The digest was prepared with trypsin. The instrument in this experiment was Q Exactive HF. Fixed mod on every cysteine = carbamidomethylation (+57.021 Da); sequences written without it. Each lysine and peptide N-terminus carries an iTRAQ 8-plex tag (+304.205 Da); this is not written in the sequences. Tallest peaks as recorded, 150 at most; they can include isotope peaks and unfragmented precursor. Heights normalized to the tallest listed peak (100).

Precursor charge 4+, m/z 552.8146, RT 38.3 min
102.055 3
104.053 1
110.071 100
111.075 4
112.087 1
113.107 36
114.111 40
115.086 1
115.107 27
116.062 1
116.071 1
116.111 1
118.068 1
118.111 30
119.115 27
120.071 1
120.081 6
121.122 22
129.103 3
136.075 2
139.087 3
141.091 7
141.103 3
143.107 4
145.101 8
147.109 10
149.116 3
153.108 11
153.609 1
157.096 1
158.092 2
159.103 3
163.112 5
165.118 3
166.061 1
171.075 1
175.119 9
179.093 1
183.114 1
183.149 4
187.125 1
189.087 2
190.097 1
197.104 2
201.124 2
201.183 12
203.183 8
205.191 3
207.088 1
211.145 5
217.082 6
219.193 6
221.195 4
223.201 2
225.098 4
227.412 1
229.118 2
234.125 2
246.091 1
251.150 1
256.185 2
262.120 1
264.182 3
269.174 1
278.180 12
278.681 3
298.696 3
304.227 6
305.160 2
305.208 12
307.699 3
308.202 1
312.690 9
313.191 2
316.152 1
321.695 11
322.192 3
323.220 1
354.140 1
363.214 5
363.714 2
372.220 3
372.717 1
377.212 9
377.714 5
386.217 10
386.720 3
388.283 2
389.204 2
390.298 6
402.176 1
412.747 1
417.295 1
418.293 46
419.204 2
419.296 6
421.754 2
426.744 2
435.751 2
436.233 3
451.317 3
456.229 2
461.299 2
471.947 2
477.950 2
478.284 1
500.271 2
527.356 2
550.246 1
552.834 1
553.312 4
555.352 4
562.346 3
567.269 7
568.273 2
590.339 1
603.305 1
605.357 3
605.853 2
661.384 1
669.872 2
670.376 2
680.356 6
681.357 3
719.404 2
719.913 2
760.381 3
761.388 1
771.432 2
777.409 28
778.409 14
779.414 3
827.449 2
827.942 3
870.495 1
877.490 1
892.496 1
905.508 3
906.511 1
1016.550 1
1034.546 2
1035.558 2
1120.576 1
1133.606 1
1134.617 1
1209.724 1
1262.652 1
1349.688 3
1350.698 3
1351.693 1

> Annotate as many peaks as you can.
175.119 (y1) | 322.192 (y2) | 436.233 (y3) | 567.269 (y4) | 680.356 (y5) | 777.409 (y6) | 389.204 (y6^2+) | 1209.724 (y7) | 605.357 (y7^2+) | 669.872 (y8^2+) | 719.404 (y9^2+) | 827.449 (y11^2+) | 418.293 (b1) | 555.352 (b2) | 278.180 (b2^2+) | 321.695 (b3^2+) | 771.432 (b4) | 386.217 (b4^2+) | 870.495 (b5) | 435.751 (b5^2+) | 500.271 (b6^2+) | 477.950 (b7^3+) | 158.092 (y1-NH3) | 305.160 (y2-NH3) | 419.204 (y3-NH3) | 550.246 (y4-NH3) | 760.381 (y6-NH3) | 269.174 (b2-H2O^2+) | 312.690 (b3-H2O^2+) | 377.212 (b4-H2O^2+) | 426.744 (b5-H2O^2+) | 390.298 (a1) | 527.356 (a2) | 183.149 (PL-CO internal) | 189.087 (SE-CO internal) | 197.104 (HS-CO internal) | 201.124 (EV-CO internal) | 207.088 (HS-H2O internal) | 211.145 (PL internal) | 217.082 (SE internal) | 225.098 (HS internal) | 229.118 (EV internal) | 234.125 (NF-CO internal) | 246.091 (MN internal) | 262.120 (NF internal) | 354.140 (HSE internal) | 456.229 (PLMN internal) | 562.346 (EK internal) | 102.055 (immonium E) | 104.053 (immonium M) | 110.071 (immonium H) | 112.087 (immonium R-NH3) | 113.107 (tag reporter) | 114.111 (tag reporter) | 115.107 (tag reporter) | 116.111 (tag reporter) | 118.111 (tag reporter) | 119.115 (tag reporter) | 121.122 (tag reporter) | 111.075 (immonium H isotope) | 278.681 (b2^2+ isotope) | 313.191 (b3-H2O^2+ isotope) | 377.714 (b4-H2O^2+ isotope) | 386.720 (b4^2+ isotope) | 419.296 (b1 isotope) | 478.284 (b7^3+ isotope) | 568.273 (y4 isotope) | 605.853 (y7^2+ isotope) | 670.376 (y8^2+ isotope) | 681.357 (y5 isotope) | 761.388 (y6-NH3 isotope) | 778.409 (y6 isotope) | 779.414 (y6 2nd isotope)

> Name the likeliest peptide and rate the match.
LHSEVEKPLMNFR
Assignment confidence: very strong

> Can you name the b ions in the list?
b1, b2, b3, b4, b5, b6 and b7.

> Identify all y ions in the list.
y1, y2, y3, y4, y5, y6, y7, y8, y9 and y11.